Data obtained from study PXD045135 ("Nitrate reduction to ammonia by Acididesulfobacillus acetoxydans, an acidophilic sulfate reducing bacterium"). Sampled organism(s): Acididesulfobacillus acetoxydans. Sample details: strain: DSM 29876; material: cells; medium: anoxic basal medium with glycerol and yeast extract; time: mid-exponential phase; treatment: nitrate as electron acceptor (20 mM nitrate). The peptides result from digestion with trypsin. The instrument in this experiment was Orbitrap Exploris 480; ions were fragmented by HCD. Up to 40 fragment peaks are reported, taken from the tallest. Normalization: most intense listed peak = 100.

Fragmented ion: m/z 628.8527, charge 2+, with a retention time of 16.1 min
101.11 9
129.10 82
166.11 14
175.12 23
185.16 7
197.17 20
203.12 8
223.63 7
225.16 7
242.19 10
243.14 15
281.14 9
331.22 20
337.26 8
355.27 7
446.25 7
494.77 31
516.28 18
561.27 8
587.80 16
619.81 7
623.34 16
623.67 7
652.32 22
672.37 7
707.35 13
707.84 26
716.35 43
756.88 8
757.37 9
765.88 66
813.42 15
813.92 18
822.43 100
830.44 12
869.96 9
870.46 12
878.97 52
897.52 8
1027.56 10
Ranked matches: {"LELASAGVPQGSK": "90%"}
Formula: C54H93N15O19; Calculated mass: 1255.6772 Da; Precursor mass error: +10.8 ppm; Bond coverage: 4 of 12
Annotation: 101.11 is imm K, 129.10 is y1-18, 243.14 is b2, 516.28 is y5, 672.37 is y7, 813.42 is y9-17, 830.44 is y9